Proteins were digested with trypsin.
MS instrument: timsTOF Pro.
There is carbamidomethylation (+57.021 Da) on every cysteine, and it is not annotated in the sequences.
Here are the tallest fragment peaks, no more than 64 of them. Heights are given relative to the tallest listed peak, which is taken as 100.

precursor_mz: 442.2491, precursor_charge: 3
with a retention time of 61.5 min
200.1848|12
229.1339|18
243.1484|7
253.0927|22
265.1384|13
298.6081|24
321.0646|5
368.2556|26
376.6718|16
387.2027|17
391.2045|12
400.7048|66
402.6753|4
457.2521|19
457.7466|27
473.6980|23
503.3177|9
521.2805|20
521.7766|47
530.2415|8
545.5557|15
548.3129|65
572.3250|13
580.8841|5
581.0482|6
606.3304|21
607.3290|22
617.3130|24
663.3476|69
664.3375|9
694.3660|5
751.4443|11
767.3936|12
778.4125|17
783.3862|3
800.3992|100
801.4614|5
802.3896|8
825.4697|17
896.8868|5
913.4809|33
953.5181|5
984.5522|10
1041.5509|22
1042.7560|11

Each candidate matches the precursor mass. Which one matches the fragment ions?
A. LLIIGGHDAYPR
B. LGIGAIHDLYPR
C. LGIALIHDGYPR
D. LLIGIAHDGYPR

B

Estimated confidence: very high, 99%
Peak identities:
y4: 548.31
y5: 663.35
y6: 800.40
y6++: 400.70
y7: 913.48
y7++: 457.25
y9: 1041.55
y9++: 521.28
y11++: 606.33
y6-NH3: 783.39
internal HD: 253.09